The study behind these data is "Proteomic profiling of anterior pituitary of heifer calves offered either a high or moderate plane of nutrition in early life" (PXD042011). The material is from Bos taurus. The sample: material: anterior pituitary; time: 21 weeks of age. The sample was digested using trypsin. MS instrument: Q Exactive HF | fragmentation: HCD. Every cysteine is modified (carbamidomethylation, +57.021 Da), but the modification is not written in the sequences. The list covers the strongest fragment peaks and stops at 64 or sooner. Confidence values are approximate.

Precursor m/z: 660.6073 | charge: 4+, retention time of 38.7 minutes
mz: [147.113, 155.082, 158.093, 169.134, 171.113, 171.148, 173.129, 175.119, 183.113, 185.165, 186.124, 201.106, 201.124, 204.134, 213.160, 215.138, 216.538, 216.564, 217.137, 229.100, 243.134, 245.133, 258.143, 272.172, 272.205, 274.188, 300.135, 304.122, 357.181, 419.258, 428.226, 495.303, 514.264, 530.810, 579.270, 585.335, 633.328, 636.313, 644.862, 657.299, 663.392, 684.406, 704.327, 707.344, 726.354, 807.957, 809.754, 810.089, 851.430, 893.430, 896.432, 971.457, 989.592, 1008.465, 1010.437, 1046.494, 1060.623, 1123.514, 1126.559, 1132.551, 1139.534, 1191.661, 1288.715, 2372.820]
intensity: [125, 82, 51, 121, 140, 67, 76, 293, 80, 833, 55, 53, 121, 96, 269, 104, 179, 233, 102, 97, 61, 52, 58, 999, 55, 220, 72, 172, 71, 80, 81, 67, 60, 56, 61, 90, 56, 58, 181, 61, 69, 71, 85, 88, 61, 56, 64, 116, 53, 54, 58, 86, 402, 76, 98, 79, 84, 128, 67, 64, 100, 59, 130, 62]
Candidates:
#1 IVAERPGTNSTGPAPMAPPRAPGPLGK - 90%
Mods: none
Formula: C115H191N35O34S
Theoretical neutral mass: 2638.4013 Da
Intensity explained: 33%
Fragment ions:
  147.113 y1
  185.165 a2
  186.124 y2-H2O
  204.134 y2
  213.160 b2
  300.135 internal APM
  495.303 y10++
  530.810 y11++
  644.862 y13++
  809.754 y25+++
  810.089 y25+++ isotope
  989.592 y10
  1060.623 y11
  1191.661 y12
  1288.715 y13